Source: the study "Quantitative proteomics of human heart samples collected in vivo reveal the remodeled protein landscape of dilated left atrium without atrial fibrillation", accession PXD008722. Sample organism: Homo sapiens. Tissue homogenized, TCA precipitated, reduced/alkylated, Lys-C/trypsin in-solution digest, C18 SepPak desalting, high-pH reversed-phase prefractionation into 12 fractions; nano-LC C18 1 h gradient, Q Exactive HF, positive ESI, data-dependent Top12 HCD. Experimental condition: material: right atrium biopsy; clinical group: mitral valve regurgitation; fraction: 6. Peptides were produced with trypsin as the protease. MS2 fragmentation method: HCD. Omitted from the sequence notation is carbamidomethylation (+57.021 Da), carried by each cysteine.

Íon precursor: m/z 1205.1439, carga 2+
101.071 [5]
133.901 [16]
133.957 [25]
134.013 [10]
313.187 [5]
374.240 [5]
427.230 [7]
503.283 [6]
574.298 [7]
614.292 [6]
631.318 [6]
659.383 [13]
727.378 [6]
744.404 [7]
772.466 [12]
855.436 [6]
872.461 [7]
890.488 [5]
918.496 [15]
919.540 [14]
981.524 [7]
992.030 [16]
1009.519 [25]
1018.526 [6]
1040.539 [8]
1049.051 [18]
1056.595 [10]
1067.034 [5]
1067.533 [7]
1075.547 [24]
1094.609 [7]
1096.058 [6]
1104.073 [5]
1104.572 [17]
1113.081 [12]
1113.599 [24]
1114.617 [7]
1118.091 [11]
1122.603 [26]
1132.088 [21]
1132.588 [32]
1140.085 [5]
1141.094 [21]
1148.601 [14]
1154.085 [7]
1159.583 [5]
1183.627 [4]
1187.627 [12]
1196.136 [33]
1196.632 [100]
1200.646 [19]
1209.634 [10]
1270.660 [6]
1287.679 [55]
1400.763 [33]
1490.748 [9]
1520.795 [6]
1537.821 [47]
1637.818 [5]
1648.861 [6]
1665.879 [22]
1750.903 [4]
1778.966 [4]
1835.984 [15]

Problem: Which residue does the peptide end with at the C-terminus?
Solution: Lysine [K].

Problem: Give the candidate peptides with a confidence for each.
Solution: IAQNFGLQHLSSGHFLRENIK
Probability correct: 99%
Alternatives: nothing close

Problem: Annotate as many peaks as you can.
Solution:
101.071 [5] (imm(Q))
133.901 [16] (?)
133.957 [25] (?)
134.013 [10] (?)
313.187 [5] (b3)
374.240 [5] (y3)
427.230 [7] (b4)
503.283 [6] (y4)
574.298 [7] (b5)
614.292 [6] (b6-NH3)
631.318 [6] (b6)
659.383 [13] (y5)
727.378 [6] (b7-NH3)
744.404 [7] (b7)
772.466 [12] (y6)
855.436 [6] (b8-NH3)
872.461 [7] (b8)
890.488 [5] (?)
918.496 [15] (y16++)
919.540 [14] (y7)
981.524 [7] (a9)
992.030 [16] (y17++)
1009.519 [25] (b9)
1018.526 [6] (b18++)
1040.539 [8] (y18-NH3++)
1049.051 [18] (y18++)
1056.595 [10] (y8)
1067.034 [5] (b19-NH3++)
1067.533 [7] (b19-NH3++ M+1)
1075.547 [24] (b19++)
1094.609 [7] (a10)
1096.058 [6] (?)
1104.073 [5] (y19-H2O++)
1104.572 [17] (y19-NH3++)
1113.081 [12] (y19++)
1113.599 [24] (?)
1114.617 [7] (?)
1118.091 [11] (?)
1122.603 [26] (b10)
1132.088 [21] (b20++)
1132.588 [32] (b20++ M+1)
1140.085 [5] (y20-NH3++)
1141.094 [21] (?)
1148.601 [14] (y20++)
1154.085 [7] (?)
1159.583 [5] (?)
1183.627 [4] (y10-NH3)
1187.627 [12] (?)
1196.136 [33] (prec-H2O++)
1196.632 [100] (prec-NH3++)
1200.646 [19] (y10)
1209.634 [10] (b11)
1270.660 [6] (y11-NH3)
1287.679 [55] (y11)
1400.763 [33] (y12)
1490.748 [9] (b14)
1520.795 [6] (y13-NH3)
1537.821 [47] (y13)
1637.818 [5] (b15)
1648.861 [6] (y14-NH3)
1665.879 [22] (y14)
1750.903 [4] (b16)
1778.966 [4] (y15)
1835.984 [15] (y16)

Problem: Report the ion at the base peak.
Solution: m/z 1196.632 is identified as prec-NH3++, representing the whole peptide after loss of ammonia.